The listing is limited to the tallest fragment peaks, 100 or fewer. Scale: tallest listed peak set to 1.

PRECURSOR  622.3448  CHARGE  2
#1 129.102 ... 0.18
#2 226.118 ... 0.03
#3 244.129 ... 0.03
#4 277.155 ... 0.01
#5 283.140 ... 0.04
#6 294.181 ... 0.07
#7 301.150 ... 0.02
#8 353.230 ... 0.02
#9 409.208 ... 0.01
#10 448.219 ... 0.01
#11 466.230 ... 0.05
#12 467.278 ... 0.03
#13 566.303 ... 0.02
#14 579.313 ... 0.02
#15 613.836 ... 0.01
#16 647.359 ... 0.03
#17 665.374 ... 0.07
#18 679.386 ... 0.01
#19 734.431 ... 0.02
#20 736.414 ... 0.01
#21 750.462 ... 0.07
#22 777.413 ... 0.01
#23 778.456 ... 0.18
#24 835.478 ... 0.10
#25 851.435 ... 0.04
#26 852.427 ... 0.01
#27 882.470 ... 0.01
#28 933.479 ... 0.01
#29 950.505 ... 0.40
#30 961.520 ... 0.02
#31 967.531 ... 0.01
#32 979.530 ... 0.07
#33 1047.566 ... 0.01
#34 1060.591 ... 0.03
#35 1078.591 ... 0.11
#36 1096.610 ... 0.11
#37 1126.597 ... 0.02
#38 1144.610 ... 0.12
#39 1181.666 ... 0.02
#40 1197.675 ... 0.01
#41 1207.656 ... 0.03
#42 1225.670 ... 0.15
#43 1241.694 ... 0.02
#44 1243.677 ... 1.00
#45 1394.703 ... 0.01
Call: VPRNPTIGDKF
Match probability: 0.99
Mods: none
Precursor error: +2.4 ppm
Backbone bonds with an ion: 9 of 10
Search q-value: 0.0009
Organism: Homo sapiens
Observed mass: 1242.675 Da
Residues whose order the peaks leave open: P5-T6
Peak identities: precursor = 1243.677, b9 = 950.505, b7 = 778.456, y10 = 1144.610, b10 = 1078.591, b8 = 835.478, a7 = 750.462, b6 = 665.374, y2 = 294.181, y4 = 466.230, b6-H2O = 647.359, int. DK = 244.129, b10-H2O = 1060.591, y10-H2O = 1126.597, int. GDK = 301.150, y5 = 579.313, int. PRNPT = 566.303, b3 = 353.230, y3 = 409.208, precursor-NH3++ = 613.836, y7 = 777.413, int. PRNPTI = 679.386, b9-NH3 = 933.479, y2-NH3 = 277.155, y9 = 1047.566, y4-H2O = 448.219

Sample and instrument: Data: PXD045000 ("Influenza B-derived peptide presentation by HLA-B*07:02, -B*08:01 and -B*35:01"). Taxonomy: Homo sapiens. Sample conditions: strain: C1R.B*07:02; material: B-lymphoblastoid cells; genotype: transfected with HLA-B*07:02; treatment: uninfected; extract: HLA class I peptides immunopurified with W6/32 antibody; fraction: pool 4. Protease digestion: not performed. Analysis was carried out on Q Exactive.